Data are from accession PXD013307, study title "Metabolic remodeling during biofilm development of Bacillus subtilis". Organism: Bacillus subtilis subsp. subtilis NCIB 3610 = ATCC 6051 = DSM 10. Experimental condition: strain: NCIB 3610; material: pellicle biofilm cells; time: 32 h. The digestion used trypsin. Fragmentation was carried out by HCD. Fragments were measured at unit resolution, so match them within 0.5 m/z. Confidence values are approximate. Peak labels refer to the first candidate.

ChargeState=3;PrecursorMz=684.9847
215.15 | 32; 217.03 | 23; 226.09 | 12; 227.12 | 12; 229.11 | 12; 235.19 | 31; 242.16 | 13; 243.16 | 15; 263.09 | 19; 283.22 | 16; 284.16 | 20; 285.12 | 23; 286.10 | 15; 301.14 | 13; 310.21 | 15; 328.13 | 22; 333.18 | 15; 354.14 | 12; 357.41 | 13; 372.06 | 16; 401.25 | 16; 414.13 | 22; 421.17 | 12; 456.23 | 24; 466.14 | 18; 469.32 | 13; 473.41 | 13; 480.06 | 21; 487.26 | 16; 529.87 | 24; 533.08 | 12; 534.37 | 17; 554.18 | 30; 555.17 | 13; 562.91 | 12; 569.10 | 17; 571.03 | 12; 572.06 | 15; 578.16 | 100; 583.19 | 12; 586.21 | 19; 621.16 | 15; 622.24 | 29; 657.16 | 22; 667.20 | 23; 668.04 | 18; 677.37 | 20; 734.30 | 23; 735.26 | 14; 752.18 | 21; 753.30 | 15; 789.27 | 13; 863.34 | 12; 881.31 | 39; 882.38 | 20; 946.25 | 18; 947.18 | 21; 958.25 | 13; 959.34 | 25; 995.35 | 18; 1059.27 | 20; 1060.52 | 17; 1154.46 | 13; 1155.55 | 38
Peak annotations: 466.14 y4; 752.18 y7; 881.31 y8; 554.18 y10^2; 285.12 b2; 414.13 b3; 946.25 b8; 1059.27 b9; 734.30 y7-H2O; 863.34 y8-H2O; 578.16 b10-H2O^2 or b10-NH3^2; 735.26 y7-H2O 13C; 882.38 y8 13C
Best hit: FHEMGQTDLLEATNTSMK
Est. probability: 0.90
Also possible: none
Chemical formula: C86H137N23O31S2
Error: +1.5 ppm
Share of listed intensity explained: 29%
Bonds covered: 7 of 17
From protein: Calcium-transporting ATPase (yloB, O34431)
Taxon: Bacillus subtilis
Residues the ladder does not order: F1-H2, M4-D8, A12-N14, T15-K18